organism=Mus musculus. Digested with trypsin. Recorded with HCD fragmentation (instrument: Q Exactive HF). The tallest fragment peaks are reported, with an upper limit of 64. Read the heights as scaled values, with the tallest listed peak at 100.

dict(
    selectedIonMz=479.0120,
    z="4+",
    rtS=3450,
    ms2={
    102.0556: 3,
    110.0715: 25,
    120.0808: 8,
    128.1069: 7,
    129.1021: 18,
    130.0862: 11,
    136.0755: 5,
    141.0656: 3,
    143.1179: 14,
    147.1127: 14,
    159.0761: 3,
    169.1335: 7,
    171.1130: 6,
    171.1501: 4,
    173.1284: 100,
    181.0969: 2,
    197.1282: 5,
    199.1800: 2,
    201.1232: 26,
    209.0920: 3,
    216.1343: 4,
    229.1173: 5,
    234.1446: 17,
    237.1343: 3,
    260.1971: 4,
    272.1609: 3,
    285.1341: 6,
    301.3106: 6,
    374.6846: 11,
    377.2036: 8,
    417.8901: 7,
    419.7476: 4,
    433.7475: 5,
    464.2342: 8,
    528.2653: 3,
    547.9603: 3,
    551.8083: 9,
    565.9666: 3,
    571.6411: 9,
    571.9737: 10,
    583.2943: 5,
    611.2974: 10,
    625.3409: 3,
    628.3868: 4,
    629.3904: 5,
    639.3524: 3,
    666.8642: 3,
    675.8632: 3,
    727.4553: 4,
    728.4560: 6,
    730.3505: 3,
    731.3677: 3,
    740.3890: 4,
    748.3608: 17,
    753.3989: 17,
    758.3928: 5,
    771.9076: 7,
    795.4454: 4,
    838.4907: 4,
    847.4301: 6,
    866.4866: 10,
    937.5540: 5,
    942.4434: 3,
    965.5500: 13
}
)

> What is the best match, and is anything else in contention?
  SIAVTRPNNLVHFTESK 99%

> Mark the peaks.
173.1284,a2+
201.1232,b2+
110.0715,Imm-H
129.1021,y1-H2O+
234.1446,y2+
748.3608,y6+
147.1127,y1+
143.1179,int. AV-CO
130.0862,y1-NH3+
374.6846,y6++
611.2974,y5+
571.9737,y15+++ isotope
571.6411,y15+++
120.0808,Imm-F
464.2342,y4+
771.9076,y13++
171.1130,int. AV
285.1341,int. HF
847.4301,y7+
216.1343,y2-H2O+
102.0556,Imm-E
730.3505,y6-H2O+
547.9603,y14+++
237.1343,int. VH
272.1609,b3+

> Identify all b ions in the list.
b2 and b3.